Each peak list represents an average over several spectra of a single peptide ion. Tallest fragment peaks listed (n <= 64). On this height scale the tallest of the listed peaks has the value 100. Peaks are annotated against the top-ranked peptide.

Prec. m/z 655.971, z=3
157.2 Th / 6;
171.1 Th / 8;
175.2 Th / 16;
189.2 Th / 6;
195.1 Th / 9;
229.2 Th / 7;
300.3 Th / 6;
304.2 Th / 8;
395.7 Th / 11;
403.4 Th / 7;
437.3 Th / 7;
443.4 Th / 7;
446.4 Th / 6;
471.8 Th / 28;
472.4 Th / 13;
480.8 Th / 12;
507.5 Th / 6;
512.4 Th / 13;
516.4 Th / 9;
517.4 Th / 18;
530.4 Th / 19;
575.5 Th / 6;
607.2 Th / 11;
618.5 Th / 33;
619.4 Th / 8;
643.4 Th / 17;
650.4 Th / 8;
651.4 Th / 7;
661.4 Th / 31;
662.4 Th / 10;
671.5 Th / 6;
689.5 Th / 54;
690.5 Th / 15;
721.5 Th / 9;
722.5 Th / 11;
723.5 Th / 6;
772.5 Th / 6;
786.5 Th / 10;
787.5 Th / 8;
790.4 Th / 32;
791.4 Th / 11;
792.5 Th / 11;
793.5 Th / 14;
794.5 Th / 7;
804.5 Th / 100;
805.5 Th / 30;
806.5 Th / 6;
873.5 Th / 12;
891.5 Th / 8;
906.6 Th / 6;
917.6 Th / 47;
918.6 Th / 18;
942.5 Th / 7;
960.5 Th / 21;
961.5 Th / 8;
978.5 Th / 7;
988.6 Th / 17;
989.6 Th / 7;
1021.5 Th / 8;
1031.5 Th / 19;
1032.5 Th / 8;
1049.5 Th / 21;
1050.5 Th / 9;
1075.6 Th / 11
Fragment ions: 157.2 -> y1-H2O; 175.2 -> y1; 195.1 -> b2; 304.2 -> y2; 395.7 -> b7²⁺; 403.4 -> y3; 443.4 -> b4; 446.4 -> b8²⁺; 480.8 -> b9-H2O²⁺; 512.4 -> b5-H2O; 516.4 -> b10-H2O²⁺; 517.4 -> y4; 530.4 -> b5; 618.5 -> y5; 619.4 -> y5+i; 643.4 -> b6-H2O; 661.4 -> b6; 662.4 -> b6+i; 671.5 -> y6-H2O; 689.5 -> y6; 690.5 -> y6+i; 772.5 -> b7-H2O; 786.5 -> y7-H2O; 790.4 -> b7; 791.4 -> b7+i; 804.5 -> y7; 805.5 -> y7+i; 873.5 -> b8-H2O; 891.5 -> b8; 917.6 -> y8; 918.6 -> y8+i; 960.5 -> b9-H2O; 961.5 -> b9-H2O+i; 978.5 -> b9; 988.6 -> y9; 989.6 -> y9+i; 1031.5 -> b10-H2O; 1032.5 -> b10-H2O+i; 1049.5 -> b10; 1050.5 -> b10+i; 1075.6 -> y10
Likeliest peptide: HGTFSMETSALDATNVER
Posterior probability: 99%
Modifications: none
Formula: C81H128N24O31S
Explained intensity: 78%
Bonds covered: 15 of 17

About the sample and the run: The sample was prepared from Zea mays. Fragmentation = HCD. Expect fragment mass errors of up to 0.5 m/z.